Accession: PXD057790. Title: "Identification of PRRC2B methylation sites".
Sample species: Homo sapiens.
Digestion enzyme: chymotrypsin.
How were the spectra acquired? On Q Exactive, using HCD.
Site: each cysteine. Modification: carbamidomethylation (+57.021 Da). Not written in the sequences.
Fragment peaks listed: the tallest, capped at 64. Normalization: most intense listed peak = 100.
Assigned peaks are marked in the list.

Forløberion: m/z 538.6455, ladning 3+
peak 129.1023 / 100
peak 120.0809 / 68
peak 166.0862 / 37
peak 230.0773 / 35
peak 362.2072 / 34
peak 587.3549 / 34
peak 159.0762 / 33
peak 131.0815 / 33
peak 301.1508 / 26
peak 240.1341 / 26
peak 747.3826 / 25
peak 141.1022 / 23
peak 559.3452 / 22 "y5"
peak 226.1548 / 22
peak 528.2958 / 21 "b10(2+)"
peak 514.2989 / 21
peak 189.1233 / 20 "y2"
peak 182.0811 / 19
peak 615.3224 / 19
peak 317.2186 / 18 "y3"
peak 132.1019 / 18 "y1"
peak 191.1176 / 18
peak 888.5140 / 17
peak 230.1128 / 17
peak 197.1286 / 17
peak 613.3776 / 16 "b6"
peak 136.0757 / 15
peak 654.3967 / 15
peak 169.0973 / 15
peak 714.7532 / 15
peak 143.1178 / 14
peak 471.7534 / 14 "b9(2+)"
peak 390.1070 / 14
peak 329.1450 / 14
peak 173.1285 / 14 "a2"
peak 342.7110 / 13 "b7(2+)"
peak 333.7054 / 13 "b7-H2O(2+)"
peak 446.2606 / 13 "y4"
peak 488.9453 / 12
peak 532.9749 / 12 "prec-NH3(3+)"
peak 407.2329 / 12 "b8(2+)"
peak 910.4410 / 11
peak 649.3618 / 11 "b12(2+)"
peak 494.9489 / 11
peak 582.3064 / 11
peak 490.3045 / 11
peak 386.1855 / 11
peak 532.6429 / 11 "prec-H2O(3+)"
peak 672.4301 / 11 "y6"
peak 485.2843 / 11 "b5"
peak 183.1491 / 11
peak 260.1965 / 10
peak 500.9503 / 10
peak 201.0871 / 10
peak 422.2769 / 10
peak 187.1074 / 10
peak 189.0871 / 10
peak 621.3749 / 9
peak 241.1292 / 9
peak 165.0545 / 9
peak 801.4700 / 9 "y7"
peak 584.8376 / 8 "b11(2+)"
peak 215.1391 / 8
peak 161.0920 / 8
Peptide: TVRGAKAEEILEKGL (0.99)
Calculated mass: 1612.9148 Da
Precursor error: -0.1 ppm
Backbone bonds with an ion: 10 of 14
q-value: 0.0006
Protein: Large ribosomal subunit protein uL5 (RPL11, P62913)
Location: 73-87
Organism: Homo sapiens
Measured neutral mass: 1612.915 Da
Specificity: one end was not made by the enzyme